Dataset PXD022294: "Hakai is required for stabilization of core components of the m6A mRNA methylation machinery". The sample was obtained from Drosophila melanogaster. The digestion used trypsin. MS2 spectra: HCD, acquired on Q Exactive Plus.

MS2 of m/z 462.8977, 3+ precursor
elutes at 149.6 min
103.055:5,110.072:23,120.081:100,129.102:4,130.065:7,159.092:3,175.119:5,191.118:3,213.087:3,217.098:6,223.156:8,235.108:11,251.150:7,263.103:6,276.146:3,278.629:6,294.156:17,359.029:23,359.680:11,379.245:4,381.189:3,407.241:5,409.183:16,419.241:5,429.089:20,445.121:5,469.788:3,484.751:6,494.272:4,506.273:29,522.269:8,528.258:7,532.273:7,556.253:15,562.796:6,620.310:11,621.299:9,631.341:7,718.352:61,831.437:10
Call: FN(deam)GVHIPDSPFR
P(correct): 0.99
Elemental formula: C64H91N17O18; Backbone bonds with an ion: 9 of 11; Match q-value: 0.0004; Observed mass: 1385.671 Da; Order taken from the database: G3-V4, P10-F11
Assigned peaks: y1 +R 175.12 | y3 +PF 419.24 | y4 +S 506.27 | y5 +D 621.30 | y6 +P 718.35 | y6 2+ 359.68 | y7 +I 831.44 | y8 2+ +H 484.75 | y10 2+ +GV 562.80 | y11 2+ +N(deam) 620.31 | b2 +FN(deam) 263.10 | b5 +GVH 556.25 | b5 2+ 278.63 | a2 235.11 | a5 528.26 | PD internal 213.09 | HI-CO internal 223.16 | HI internal 251.15 | GVH internal 294.16 | GVHI internal 407.24 | N(deam)GVH internal 409.18 | imm(H) 110.07 | imm(F) 120.08